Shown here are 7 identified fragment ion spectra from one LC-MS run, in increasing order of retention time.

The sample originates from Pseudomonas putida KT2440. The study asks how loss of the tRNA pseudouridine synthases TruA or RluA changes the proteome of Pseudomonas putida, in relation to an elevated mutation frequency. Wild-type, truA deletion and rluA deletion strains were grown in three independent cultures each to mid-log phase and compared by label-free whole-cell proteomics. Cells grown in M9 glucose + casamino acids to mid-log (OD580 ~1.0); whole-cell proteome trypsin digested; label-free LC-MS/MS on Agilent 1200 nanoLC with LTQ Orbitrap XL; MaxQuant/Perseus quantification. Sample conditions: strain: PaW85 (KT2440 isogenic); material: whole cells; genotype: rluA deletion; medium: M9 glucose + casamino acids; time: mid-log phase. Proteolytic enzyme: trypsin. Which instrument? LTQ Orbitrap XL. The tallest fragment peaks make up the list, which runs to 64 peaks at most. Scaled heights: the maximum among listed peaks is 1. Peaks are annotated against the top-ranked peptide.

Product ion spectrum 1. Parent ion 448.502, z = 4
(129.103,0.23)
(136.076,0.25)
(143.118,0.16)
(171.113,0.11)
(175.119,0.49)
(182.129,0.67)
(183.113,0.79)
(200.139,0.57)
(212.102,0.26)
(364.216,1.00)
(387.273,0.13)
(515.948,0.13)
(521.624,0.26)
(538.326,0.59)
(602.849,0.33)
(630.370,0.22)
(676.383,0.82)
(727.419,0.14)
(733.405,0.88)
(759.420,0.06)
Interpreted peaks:
175.119 → y1+ +R
387.273 → y3+ +VL
538.326 → y9++
602.849 → y10++ +E
676.383 → y11++ +F
733.405 → y12++ +N
521.624 → y13+++ +P
200.139 → a2+
212.102 → int. PN
Best candidate: QVPNFELRPNAHVLR at M+1
How sure: 99%
PTMs: none | Elemental formula: C80H128N26O21 | Monoisotopic mass: 1788.9747 Da | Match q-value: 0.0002 | Residues whose order the peaks leave open: Q1-V2, L7-H12, V13-L14

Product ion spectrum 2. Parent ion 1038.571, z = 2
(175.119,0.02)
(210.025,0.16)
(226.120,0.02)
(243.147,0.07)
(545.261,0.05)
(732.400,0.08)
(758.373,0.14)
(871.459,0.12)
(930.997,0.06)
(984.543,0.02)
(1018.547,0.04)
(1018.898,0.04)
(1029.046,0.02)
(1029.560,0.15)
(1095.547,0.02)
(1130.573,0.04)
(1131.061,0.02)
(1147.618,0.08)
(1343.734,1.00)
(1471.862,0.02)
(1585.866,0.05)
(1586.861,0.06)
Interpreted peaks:
175.119 → y1+ +R
545.261 → y5+
758.373 → y8+ +GGV
871.459 → y9+ +L
984.543 → y10+ +L
1147.618 → y11+ +Y
1343.734 → y13+ +PV
1585.866 → y15+ +NK
930.997 → y18++ +AGF
732.400 → b7+
1130.573 → y11-NH3+
1029.046 → parent-H2O++
1029.560 → parent-NH3++
1586.861 → y15+ isotope
Best candidate: LTAGFNKPVYLLGGVGPSER at M+1
How sure: 90%
PTMs: none | Elemental formula: C95H151N25O27 | Monoisotopic mass: 2074.1211 Da | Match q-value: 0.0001 | Residues whose order the peaks leave open: L1-T2, A3-F5, N6-K7, P8-V9, G13-V15, G16-E19

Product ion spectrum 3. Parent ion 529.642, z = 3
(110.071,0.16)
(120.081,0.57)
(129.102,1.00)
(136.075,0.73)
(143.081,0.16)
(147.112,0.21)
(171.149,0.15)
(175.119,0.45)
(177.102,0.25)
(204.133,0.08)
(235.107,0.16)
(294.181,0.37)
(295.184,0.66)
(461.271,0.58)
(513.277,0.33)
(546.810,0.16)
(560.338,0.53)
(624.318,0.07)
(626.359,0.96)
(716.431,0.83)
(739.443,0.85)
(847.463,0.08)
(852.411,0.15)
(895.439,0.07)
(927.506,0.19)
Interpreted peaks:
147.112 → y1+ +K
204.133 → y2+ +G
461.271 → y5+ +GSI
560.338 → y6+ +V
716.431 → y8+ +GV
847.463 → y9+ +M
513.277 → b5+
626.359 → b6+ +I
739.443 → b7+ +L
927.506 → b9+ +MG
129.102 → y1-H2O+
Best candidate: IRGGEILMGVVGSIGK at M+1
How sure: 99%
PTMs: none | Elemental formula: C69H124N20O20S | Monoisotopic mass: 1584.9021 Da | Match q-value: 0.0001 | Residues whose order the peaks leave open: I1-E5, G12-I14

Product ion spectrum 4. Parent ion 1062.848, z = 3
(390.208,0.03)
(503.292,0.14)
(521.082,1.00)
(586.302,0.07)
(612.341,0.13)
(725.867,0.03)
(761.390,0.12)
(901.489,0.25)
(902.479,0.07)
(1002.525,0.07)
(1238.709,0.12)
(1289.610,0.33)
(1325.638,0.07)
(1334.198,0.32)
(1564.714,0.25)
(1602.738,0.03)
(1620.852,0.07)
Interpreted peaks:
390.208 → y3+ +SQR
503.292 → y4+ +L
901.489 → y8+
1002.525 → y9+ +T
1289.610 → y12+ +GDD
1564.714 → y15+ +GSM
612.341 → b5+
725.867 → b13++
761.390 → b14++ +A
1620.852 → b15+ +V
Best candidate: DQVLRPLGEQGQEAVGSMGDDTPMAVLSQR at M+2
How sure: 90%
PTMs: none | Elemental formula: C131H218N40O48S2 | Monoisotopic mass: 3183.5289 Da | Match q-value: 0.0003 | Residues whose order the peaks leave open: D1-R5, P6-E13, G16-M18, G19-D21, P23-V26, S28-R30

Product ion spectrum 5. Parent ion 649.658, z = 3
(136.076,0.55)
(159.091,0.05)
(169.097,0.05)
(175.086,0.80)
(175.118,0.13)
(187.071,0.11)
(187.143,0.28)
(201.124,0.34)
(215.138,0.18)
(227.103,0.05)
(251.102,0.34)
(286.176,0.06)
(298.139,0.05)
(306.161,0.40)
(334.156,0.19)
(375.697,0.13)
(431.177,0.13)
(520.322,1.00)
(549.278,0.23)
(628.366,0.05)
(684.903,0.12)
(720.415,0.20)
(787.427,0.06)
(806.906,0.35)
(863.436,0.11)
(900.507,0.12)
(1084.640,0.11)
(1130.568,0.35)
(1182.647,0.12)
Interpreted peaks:
431.177 → y4+
1130.568 → y9+
806.906 → y14++
334.156 → b2+ +FW
1182.647 → b10+
187.071 → y2-H2O+
306.161 → a2+
298.139 → int. PAE
159.091 → W immonium
Best candidate: FWPAEGKPLRFWPEEG at M+1
How sure: 90%
PTMs: none | Elemental formula: C95H128N22O23 | Monoisotopic mass: 1944.9523 Da | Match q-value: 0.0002 | Residues whose order the peaks leave open: F1-W2, P3-K7, P8-R10, F11-W12, P13-G16

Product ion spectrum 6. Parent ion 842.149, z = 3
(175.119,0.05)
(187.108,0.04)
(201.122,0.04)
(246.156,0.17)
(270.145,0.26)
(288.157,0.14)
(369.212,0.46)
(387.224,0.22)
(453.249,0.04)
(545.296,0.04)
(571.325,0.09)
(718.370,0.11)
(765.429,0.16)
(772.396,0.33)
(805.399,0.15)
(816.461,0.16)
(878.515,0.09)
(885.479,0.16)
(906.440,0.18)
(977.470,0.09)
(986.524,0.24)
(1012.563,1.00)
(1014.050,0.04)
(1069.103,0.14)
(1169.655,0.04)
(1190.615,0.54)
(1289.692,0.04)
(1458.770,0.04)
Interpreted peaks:
175.119 → y1+ +R
816.461 → y7+
1012.563 → y18++
1069.103 → y19++ +I
187.108 → b2+ +SV
288.157 → b3+ +T
387.224 → b4+ +V
270.145 → b3-H2O+
369.212 → b4-H2O+
201.122 → int. VT
453.249 → int. PQQV
Best candidate: SVTVIPQQVIKDTNALTLQDALR at M+1
How sure: 90%
PTMs: none | Elemental formula: C110H191N31O36 | Monoisotopic mass: 2522.4068 Da | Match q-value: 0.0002 | Residues whose order the peaks leave open: S1-V2, P6-L16, T17-L22

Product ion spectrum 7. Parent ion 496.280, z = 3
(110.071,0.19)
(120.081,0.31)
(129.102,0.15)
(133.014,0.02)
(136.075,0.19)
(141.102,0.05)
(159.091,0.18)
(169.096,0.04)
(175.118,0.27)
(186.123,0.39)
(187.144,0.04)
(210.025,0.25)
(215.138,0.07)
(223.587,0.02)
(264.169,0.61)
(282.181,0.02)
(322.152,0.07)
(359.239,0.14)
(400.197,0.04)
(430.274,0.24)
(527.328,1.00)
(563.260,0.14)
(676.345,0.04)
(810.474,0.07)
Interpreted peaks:
175.118 → y1+ +R
359.239 → y3+ +LA
430.274 → y4+ +A
527.328 → y5+ +P
264.169 → y5++
810.474 → y8+ +PSV
400.197 → b3+ +NVW
563.260 → b4+ +Y
676.345 → b5+ +L
186.123 → a2+
141.102 → int. PA-CO
169.096 → int. PA
282.181 → int. PAL
136.075 → Y immonium
159.091 → W immonium
Best candidate: NVWYLPSVPALAR at M+1
How sure: 99%
PTMs: none | Elemental formula: C71H108N18O17 | Monoisotopic mass: 1484.8140 Da | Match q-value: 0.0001 | Residues whose order the peaks leave open: N1-W3, P6-V8, L11-A12